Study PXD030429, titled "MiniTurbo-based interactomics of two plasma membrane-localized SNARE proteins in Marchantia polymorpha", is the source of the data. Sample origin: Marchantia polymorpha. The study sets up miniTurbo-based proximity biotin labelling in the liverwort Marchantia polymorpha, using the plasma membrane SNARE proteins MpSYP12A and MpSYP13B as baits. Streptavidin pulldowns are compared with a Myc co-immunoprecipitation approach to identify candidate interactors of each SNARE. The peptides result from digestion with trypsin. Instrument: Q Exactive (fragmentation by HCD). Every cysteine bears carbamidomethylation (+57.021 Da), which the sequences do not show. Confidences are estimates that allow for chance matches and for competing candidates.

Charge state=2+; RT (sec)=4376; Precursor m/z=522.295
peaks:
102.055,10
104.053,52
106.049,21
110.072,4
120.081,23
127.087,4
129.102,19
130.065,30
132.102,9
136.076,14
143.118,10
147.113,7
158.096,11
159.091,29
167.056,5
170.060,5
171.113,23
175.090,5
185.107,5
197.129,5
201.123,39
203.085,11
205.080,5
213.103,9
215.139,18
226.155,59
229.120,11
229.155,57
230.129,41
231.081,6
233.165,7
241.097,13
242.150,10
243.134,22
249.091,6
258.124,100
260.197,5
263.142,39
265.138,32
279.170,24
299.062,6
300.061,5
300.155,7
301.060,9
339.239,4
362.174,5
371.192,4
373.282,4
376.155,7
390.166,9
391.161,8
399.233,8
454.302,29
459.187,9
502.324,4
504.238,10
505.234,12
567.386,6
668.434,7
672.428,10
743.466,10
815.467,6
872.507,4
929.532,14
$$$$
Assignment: DLM(ox)TLPKPL (prob. 0.99)
Mods: oxidation on M3 | Chemical formula: C47H82N10O14S | Backbone bonds with an ion: 6 of 8 | Precursor neutral mass: 1042.575 Da | Termini: one end was not made by the enzyme | Order not shown by the fragments: D1-L2, P6-K7
Ion assignments:
- 104.053: immonium M
- 132.102: y1
- 201.123: a2
- 229.120: b2
- 229.155: y2
- 339.239: y3-18
- 362.174: int. LM(ox)T
- 376.155: b3
- 399.233: y7-18(2+)
- 454.302: y4
- 459.187: b4-18
- 567.386: y5
- 668.434: y6
- 815.467: y7